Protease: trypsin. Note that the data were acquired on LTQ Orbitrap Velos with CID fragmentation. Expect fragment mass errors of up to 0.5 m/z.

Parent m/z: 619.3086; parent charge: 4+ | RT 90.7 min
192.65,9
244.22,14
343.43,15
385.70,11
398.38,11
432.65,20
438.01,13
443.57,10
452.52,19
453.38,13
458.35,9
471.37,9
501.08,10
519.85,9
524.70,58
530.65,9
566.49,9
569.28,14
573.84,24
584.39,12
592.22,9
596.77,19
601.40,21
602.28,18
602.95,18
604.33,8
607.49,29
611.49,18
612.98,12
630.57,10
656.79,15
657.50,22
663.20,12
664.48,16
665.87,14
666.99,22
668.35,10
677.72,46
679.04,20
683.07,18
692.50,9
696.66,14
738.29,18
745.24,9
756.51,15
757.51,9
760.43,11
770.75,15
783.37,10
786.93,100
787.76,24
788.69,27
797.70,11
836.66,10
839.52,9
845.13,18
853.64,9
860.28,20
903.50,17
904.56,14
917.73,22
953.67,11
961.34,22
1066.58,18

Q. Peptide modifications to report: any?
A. The answer is no.

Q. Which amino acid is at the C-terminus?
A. Lysine, i.e. K.

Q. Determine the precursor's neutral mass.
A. 2473.205 Da, found by subtracting 1.00728 from the m/z and multiplying the difference by 4.

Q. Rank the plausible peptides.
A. {"SHMVSVDFPEMMAEIISVQVPK": "99%"}

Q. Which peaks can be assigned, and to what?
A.
y2: 244.22
y3: 343.43
y4: 471.37
y6: 657.50
b7-H2O or y13²⁺: 738.29
b7: 756.51
b7+i: 757.51
y15²⁺: 860.28
b8: 903.50
y16²⁺: 917.73
b19²⁺ or y10-NH3: 1066.58

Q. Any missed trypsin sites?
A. None were missed.

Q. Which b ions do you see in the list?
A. b7 and b8.